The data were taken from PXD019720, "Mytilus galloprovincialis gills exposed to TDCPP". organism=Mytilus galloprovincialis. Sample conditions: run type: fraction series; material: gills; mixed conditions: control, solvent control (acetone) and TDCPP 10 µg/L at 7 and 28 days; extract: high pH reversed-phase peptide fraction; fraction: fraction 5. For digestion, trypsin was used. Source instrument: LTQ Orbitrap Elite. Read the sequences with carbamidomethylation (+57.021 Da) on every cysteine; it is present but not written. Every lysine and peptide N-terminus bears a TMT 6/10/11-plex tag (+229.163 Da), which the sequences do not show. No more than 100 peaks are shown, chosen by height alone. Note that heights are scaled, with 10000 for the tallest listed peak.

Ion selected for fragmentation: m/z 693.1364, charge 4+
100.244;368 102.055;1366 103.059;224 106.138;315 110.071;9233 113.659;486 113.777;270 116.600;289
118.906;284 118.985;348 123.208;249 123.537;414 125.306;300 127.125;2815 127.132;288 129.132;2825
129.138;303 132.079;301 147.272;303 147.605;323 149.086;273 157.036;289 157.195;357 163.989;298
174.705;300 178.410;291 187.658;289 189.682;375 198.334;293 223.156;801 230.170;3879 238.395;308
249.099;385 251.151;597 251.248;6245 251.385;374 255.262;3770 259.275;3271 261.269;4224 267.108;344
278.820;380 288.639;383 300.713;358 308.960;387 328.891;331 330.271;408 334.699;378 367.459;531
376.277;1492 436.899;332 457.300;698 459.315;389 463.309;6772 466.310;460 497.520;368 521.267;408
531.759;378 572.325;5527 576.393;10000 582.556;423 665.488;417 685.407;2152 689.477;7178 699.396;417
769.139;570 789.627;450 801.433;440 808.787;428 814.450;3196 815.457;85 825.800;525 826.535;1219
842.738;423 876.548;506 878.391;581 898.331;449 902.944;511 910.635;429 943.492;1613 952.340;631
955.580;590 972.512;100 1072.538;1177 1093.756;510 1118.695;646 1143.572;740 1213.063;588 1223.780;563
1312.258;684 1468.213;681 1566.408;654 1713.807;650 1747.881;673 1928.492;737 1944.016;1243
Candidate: LNDLEEEAKENAEHLLSK [very high]
Modified residues: only the fixed ones
Elemental formula: C112[13C]12H204N27[15N]3O40
Calculated mass: 2768.5165 Da
Precursor mass error: +0.0 ppm
Matched intensity: 60%
Bonds covered: 13 of 17
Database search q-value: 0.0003
Protein: Cilia- and flagella-associated protein 45 (MGAL_10B036346, A0A8B6EZW6)
Protein's organism: Mytilus galloprovincialis
Residues the ladder does not order: L1-N2, K9-A12
Annotated peaks: 576.393 (y3); 110.071 (immonium H); 689.477 (y4); 463.309 (y2); 572.325 (b3); 230.170 (cleaved tag); 814.450 (b5); 129.132 (reporter ion); 127.125 (reporter ion); 685.407 (b4); 943.492 (b6); 376.277 (y1); 102.055 (immonium E); 1944.016 (b13); 826.535 (y5); 1072.538 (b7); 223.156 (y2-H2O++); 1143.572 (b8); 457.300 (b2); 251.151 (int HL); 955.580 (y6); 249.099 (int EH-H2O); 267.108 (int EH); 129.138 (reporter ion); 127.132 (reporter ion); 103.059 (immonium E 13C); 972.512 (b13++); 815.457 (b5 13C)